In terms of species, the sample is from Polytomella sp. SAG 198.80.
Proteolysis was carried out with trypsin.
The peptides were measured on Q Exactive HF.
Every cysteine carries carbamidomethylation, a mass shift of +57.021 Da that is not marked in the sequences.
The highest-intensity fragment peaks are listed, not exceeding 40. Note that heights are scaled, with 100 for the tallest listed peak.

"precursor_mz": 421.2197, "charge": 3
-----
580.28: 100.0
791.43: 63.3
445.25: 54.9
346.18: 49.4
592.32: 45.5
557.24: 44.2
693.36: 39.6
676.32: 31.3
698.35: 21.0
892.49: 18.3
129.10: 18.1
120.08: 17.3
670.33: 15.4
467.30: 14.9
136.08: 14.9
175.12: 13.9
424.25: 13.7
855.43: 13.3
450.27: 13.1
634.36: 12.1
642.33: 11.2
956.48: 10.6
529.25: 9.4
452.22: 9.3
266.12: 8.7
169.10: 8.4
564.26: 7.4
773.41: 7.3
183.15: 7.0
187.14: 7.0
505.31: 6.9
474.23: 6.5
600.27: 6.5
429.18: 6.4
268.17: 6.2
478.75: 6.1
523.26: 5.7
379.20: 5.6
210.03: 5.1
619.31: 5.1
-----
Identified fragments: y1 (175.12), y3 (346.18), y4 (445.25), y5 (592.32), b3 (429.18), b5 (557.24), b6 (670.33), a5 (529.25), a6 (642.33), int. HGA (266.12), immonium F (120.08), immonium Y (136.08)
Possible identities:
  YQHGAIFVGNR, firm, 99%
Modified residues: none
Chemical formula: C57H84N18O15
Monoisotopic mass: 1260.6364 Da
Precursor error: +0.7 ppm
Share of listed intensity explained: 38%
Cleavages seen: 6 of 10
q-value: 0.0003
Protein match: Serine/threonine-protein phosphatase (PPAR00522_LOCUS13700, A0A7S0V3D6)
Measured neutral mass: 1260.637 Da